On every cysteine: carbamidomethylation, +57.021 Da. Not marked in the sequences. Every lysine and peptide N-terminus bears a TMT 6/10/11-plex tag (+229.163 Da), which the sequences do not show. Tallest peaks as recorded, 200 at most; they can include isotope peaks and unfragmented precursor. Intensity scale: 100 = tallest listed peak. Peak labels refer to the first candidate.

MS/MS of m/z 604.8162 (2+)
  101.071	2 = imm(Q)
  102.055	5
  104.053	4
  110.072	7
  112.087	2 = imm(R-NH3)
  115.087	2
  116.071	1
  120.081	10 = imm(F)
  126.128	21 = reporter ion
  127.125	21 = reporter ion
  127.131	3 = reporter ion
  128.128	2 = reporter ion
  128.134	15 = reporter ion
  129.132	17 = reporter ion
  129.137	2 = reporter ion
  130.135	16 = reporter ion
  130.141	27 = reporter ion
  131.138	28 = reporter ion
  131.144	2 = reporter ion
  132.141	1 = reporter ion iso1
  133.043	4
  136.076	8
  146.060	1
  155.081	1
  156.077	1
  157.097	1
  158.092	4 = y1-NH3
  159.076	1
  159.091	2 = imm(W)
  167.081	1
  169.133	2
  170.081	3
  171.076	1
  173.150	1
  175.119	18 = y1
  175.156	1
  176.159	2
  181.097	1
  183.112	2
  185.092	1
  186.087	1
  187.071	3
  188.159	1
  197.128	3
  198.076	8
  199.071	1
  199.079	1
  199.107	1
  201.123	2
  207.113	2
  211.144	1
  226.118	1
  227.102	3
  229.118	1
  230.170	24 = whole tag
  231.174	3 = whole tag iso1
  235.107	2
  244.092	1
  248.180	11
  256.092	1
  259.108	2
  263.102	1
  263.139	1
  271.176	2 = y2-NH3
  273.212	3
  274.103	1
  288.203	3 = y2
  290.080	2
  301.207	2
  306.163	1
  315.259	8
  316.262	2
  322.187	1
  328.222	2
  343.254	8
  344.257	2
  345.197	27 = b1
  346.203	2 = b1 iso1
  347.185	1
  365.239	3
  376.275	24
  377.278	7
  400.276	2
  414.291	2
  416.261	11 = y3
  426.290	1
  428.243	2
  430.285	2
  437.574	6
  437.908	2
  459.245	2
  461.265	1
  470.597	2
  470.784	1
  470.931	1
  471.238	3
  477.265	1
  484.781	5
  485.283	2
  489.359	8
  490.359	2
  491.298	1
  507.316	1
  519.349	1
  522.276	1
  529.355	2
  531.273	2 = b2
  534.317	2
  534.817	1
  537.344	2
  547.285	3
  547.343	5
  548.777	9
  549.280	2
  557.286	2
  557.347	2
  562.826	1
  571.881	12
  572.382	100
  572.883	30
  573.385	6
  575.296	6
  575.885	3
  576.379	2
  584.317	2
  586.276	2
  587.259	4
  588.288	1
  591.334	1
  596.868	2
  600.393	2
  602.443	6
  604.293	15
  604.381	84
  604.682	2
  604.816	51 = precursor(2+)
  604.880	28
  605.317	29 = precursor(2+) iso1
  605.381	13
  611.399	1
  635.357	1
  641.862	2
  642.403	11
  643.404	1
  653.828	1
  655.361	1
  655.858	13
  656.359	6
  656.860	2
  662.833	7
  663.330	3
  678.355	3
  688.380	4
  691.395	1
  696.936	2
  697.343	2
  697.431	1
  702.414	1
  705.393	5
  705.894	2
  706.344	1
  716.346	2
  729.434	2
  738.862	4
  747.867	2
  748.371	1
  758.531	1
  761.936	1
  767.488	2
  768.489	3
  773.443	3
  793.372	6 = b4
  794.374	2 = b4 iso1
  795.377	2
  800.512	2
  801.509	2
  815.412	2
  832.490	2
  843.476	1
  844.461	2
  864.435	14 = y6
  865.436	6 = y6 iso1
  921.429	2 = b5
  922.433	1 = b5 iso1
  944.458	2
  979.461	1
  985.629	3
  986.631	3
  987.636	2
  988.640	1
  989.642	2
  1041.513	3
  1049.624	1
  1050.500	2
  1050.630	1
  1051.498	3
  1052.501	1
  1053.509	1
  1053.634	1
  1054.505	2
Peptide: N(deam)WFDQLR
Certainty: 0.99
Formula: C53[13C]4H82N13[15N]O15; Theoretical neutral mass: 1207.6189 Da; Matched intensity: 35%; Bond coverage: 5 of 6; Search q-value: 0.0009

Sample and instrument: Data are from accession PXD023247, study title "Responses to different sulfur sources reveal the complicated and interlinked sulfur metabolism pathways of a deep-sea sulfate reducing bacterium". Taxonomy: Oceanidesulfovibrio marinus. Sample details: run type: fraction series; strain: CS1; material: cells. The protein sample was treated with trypsin for digestion. Peptides were fragmented with HCD and the spectra were recorded on Q Exactive Plus.